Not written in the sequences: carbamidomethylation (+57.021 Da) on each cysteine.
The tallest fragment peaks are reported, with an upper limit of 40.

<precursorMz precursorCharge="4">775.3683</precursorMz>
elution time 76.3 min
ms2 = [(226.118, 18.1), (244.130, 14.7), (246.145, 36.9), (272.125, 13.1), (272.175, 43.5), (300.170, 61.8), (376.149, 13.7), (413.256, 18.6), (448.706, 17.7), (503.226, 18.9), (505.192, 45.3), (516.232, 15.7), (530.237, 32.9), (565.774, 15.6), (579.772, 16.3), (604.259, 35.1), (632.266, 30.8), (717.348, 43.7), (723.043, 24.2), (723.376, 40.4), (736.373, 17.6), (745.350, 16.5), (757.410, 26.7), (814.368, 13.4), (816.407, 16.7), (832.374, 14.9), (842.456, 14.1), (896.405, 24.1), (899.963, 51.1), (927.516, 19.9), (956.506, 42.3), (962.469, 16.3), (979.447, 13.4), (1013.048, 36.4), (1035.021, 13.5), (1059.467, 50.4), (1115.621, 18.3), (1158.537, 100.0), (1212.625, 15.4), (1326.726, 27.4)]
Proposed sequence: VQQSHGVCYVPYGGQELSFPDYEVLVQ
P(correct): 0.60
Other possibilities: nothing close
Measured neutral mass: 3097.444 Da
Matched peaks:
246.145  y2
376.149  int PDY
448.706  b8²⁺
503.226  int PYGGQ
505.192  int PDYE
530.237  b9²⁺
579.772  b10²⁺
604.259  int PDYEV
632.266  int PYGGQE
717.348  int PDYEVL
736.373  b7
896.405  b8
1059.467  b9
1158.537  b10

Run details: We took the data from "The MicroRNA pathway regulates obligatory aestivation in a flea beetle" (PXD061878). The sample is from Psylliodes chrysocephalus. Recorded for this sample: material: whole body, adult females (pool of 4). The proteins underwent trypsin digestion. Instrument: Q Exactive; fragmentation: HCD.